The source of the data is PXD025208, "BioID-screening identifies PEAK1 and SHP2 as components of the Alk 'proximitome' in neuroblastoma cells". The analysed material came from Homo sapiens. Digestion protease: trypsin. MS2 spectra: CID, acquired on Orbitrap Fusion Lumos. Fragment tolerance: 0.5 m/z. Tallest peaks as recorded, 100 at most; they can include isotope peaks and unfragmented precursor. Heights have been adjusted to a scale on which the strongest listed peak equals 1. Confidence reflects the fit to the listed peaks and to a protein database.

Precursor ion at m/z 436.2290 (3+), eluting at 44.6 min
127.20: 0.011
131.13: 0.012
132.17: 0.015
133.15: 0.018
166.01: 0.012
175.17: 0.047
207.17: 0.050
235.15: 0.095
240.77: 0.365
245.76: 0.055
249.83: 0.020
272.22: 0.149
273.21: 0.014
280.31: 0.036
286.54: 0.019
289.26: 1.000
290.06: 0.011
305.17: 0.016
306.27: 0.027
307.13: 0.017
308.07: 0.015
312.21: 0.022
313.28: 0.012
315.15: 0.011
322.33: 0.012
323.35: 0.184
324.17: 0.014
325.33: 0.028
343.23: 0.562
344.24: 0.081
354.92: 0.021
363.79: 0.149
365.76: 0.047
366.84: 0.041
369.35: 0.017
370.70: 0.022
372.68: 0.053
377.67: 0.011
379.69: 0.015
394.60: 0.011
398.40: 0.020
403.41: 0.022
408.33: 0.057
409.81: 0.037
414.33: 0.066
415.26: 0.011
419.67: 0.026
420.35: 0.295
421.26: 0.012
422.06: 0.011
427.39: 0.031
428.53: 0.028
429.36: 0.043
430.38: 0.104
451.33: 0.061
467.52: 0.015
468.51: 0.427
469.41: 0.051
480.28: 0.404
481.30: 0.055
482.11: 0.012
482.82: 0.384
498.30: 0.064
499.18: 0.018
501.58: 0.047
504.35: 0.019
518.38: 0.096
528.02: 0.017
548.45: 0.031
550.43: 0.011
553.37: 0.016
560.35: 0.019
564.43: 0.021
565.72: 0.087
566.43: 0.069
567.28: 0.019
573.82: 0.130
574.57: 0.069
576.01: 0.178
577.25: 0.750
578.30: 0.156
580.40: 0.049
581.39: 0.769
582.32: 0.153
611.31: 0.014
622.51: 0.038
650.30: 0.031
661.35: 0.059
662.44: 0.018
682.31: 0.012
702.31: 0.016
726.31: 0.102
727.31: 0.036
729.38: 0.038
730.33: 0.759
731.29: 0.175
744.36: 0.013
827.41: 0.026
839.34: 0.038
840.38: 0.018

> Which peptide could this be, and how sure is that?
1. [TMTpro]-YIC[Methylthio]PHAPR (99%)

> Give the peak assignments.
175.17 (y1), 272.22 (y2), 343.23 (y3), 480.28 (y4), 240.77 (y4^2), 577.25 (y5), 289.26 (y5^2), 726.31 (y6), 363.79 (y6^2), 839.34 (y7), 420.35 (y7^2), 581.39 (b2), 730.33 (b3), 827.41 (b4), 414.33 (b4^2), 482.82 (b5^2), 518.38 (b6^2), 430.38 (precursor-18^3), 481.30 (y4+i), 578.30 (y5+i), 582.32 (b2+i), 727.31 (y6+i), 731.29 (b3+i), 840.38 (y7+i)

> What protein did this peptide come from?
Acyl-protein thioesterase 2 (LYPLA2, O95372), residues 54 to 61.

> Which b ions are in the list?
b2, b3, b4, b5 and b6.

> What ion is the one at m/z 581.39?
m/z 581.39 is identified as b2, representing the first 2 residues (YI), charge 1+.

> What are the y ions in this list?
y1, y2, y3, y4, y5, y6 and y7.